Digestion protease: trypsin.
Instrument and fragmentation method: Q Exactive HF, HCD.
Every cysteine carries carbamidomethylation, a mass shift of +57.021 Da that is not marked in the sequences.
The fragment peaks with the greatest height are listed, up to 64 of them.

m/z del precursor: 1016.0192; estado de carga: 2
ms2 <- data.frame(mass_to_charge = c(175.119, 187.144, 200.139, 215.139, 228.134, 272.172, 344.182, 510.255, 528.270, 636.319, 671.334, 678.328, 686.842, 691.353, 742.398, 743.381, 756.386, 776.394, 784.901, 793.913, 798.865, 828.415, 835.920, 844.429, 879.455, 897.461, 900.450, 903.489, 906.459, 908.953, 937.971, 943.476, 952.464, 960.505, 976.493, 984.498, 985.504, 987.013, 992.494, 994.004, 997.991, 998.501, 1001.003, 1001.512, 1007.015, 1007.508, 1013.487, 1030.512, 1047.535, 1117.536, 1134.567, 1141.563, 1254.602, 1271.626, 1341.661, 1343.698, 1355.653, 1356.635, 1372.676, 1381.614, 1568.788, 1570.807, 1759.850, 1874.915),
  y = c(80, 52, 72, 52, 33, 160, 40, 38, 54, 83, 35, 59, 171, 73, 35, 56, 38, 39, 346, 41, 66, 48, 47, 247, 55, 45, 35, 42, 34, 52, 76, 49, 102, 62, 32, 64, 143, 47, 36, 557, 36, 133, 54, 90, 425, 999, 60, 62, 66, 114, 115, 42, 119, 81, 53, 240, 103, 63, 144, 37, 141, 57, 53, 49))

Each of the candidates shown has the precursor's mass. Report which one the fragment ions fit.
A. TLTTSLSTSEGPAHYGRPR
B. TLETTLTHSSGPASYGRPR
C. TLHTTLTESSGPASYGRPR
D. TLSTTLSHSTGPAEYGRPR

Answer: B, TLETTLTHSSGPASYGRPR.

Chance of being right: 0.99
Fragment matches:
| m/z | ion |
|---|---|
| 175.12 | y(1) |
| 272.17 | y(2) |
| 903.49 | y(8) |
| 960.51 | y(9) |
| 1047.54 | y(10) |
| 1134.57 | y(11) |
| 1271.63 | y(12) |
| 636.32 | y(12)++ |
| 1372.68 | y(13) |
| 686.84 | y(13)++ |
| 743.38 | y(14)++ |
| 793.91 | y(15)++ |
| 844.43 | y(16)++ |
| 908.95 | y(17)++ |
| 215.14 | b(2) |
| 344.18 | b(3) |
| 897.46 | b(8) |
| 984.50 | b(9) |
| 1759.85 | b(17) |
| 943.48 | y(9)-NH3 |
| 1030.51 | y(10)-NH3 |
| 1117.54 | y(11)-NH3 |
| 1254.60 | y(12)-NH3 |
| 1355.65 | y(13)-NH3 |
| 678.33 | y(13)-NH3++ |
| 1568.79 | y(15)-H2O |
| 784.90 | y(15)-H2O++ |
| 835.92 | y(16)-NH3++ |
| 528.27 | b(5)-H2O |
| 742.40 | b(7)-H2O |
| 879.46 | b(8)-H2O |
| 187.14 | a(2) |
| 1007.02 | prec-H2O++ |
| 1007.51 | prec-NH3++ |